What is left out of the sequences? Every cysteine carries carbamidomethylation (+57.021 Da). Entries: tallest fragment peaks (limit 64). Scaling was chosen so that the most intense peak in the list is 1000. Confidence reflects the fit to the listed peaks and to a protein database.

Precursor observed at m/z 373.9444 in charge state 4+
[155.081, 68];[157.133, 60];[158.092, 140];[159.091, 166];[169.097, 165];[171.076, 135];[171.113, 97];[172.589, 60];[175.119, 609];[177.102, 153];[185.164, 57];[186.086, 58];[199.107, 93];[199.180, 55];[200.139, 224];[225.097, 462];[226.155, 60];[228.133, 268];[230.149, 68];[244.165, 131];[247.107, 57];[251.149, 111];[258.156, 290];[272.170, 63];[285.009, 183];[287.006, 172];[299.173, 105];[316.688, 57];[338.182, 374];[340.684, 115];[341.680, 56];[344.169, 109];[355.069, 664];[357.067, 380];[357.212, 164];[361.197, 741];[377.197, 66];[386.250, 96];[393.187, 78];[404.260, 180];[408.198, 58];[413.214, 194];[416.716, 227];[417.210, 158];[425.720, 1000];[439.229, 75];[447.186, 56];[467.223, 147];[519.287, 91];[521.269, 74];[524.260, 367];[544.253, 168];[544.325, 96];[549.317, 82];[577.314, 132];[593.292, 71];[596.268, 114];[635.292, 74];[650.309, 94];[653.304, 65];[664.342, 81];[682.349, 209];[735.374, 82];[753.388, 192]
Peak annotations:
175.12,y1 +R
404.26,y3 +KT
519.29,y4 +D
682.35,y5 +Y
341.68,y5++
753.39,y6 +A
377.20,y6++
425.72,y7++ +P
228.13,b2 +NI
299.17,b3 +A
413.21,b4 +N
544.25,b5 +M
158.09,y1-NH3
258.16,y2-H2O
386.25,y3-H2O
664.34,y5-H2O
735.37,y6-H2O
416.72,y7-H2O++
417.21,y7-NH3++
200.14,a2
447.19,int. PAYD
Suggested sequence: NIANMVPAYDKTR (prob. 99%)
Mods: none
Matched intensity: 40%
Bonds covered: 10 of 12
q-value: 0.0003

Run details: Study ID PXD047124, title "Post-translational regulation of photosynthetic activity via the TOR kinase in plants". Source species: Nicotiana benthamiana. Recorded for this sample: material: leaf; treatment: vehicle (DMSO). Digestion of the proteins employed trypsin. Fragmentation was carried out by HCD, with Q Exactive as the instrument.